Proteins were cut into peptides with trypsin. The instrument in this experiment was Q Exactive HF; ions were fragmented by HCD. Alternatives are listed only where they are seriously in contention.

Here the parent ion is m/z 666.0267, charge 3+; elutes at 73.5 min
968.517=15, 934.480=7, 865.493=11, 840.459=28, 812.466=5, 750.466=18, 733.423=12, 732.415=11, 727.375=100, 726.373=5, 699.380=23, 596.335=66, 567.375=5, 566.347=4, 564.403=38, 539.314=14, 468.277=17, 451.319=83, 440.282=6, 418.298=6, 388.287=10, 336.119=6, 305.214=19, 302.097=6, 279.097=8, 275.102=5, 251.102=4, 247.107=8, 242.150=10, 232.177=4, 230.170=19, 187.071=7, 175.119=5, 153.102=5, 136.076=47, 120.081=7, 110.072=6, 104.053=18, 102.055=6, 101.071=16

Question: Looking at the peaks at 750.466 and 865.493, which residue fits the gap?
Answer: Between the peaks lies a gap of 115.027, matching aspartate (D), for which the residue mass is 115.027.

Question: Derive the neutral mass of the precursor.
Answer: Neutral mass: 1995.058 Da; formula: (m/z − 1.00728) × 3.

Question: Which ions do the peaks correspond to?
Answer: y1 +K(tmtpro) 451.319; y2 +L 564.403; y4 +GE 750.466; y5 +D 865.493; b1 +(tmtpro)-Y 468.277; b2 +A 539.314; b3 +G 596.335; b4 +M 727.375; b5 +L 840.459; b6 +Q 968.517; a1 440.282; a4 699.380; a5 812.466; int(GE) 187.071; int(LQ) 242.150; int(YD-CO) 251.102; int(YD) 279.097; int(DGE) 302.097; int(YDG) 336.119; imm Q 101.071; imm E 102.055; imm M 104.053; imm Y 136.076; tag ion 305.214

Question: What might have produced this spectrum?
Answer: (tmtpro)-YAGMLQYDGELK(tmtpro)
Chance of being right: 0.99

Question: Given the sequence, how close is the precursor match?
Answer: Against the calculated m/z of 666.0284, the error is -2.5 ppm.

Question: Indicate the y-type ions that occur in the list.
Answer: y1, y2, y4 and y5.